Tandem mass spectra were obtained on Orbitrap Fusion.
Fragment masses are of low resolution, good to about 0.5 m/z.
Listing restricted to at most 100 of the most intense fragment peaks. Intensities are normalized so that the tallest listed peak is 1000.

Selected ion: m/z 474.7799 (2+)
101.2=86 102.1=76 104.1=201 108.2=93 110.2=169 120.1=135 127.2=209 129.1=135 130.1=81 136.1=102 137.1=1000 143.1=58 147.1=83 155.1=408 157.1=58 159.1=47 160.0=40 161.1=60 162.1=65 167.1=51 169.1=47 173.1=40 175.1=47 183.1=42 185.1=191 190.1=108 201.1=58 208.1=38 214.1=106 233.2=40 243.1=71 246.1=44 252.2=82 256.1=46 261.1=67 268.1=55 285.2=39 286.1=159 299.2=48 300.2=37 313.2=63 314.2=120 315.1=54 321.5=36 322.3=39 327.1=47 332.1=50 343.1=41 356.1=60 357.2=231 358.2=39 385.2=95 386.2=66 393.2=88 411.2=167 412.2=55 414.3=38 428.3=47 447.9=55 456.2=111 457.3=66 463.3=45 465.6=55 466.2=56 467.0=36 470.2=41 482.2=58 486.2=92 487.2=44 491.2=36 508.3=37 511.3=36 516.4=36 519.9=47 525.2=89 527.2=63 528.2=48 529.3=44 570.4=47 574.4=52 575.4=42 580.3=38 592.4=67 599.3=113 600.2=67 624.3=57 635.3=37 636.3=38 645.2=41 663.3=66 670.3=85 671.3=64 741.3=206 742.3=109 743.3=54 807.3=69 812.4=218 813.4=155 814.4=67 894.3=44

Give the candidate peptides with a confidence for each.
K(+8)AAALEAMK(+8)
ID confidence: 99%
Runners-up: -

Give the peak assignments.
y1 = 155.1; y2 = 286.1; y3 = 357.2; y4 = 486.2; y5 = 599.3; y6 = 670.3; y7 = 741.3; y8 = 812.4; b2 = 208.1; b5 = 463.3; b6 = 592.4; b7 = 663.3; y1-18 = 137.1; y2-18 = 268.1; b2-18 = 190.1; b3-18 = 261.1; imm. M = 104.1; y3 iso1 = 358.2; y7 iso1 = 742.3

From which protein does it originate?
Stress-induced-phosphoprotein 1 (STIP1, P31948), residues 434 to 442.

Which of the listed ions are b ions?
b2, b5, b6 and b7.

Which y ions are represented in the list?
y1, y2, y3, y4, y5, y6, y7 and y8.

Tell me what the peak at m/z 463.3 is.
m/z 463.3 corresponds to b5, i.e. the first 5 residues (KAAAL), charge 1+.